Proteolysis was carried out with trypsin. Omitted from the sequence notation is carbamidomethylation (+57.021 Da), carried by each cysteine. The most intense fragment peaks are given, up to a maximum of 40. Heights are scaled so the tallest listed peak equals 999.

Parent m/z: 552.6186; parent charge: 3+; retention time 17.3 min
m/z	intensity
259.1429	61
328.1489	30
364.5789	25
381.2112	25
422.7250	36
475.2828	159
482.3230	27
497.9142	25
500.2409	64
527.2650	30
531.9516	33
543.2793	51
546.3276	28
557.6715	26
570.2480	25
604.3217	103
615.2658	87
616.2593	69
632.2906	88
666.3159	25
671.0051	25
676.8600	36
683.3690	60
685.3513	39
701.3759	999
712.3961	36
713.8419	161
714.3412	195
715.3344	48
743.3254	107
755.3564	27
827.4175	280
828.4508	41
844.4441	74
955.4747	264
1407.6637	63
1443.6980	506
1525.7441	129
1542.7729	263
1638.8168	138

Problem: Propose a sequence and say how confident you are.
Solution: LVLRDDDQPETVQK, probability 0.99

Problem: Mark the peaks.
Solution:
y4 475.2828
y5 604.3217
y6 701.3759
y12 1443.6980
y13 1542.7729
b6 712.3961
b7 827.4175
b8 955.4747
y6-H2O 683.3690
y12-NH3++ 713.8419
y13-NH3 1525.7441
internal-PET 328.1489
internal-LRDD 500.2409
y12-NH3++ isotope 714.3412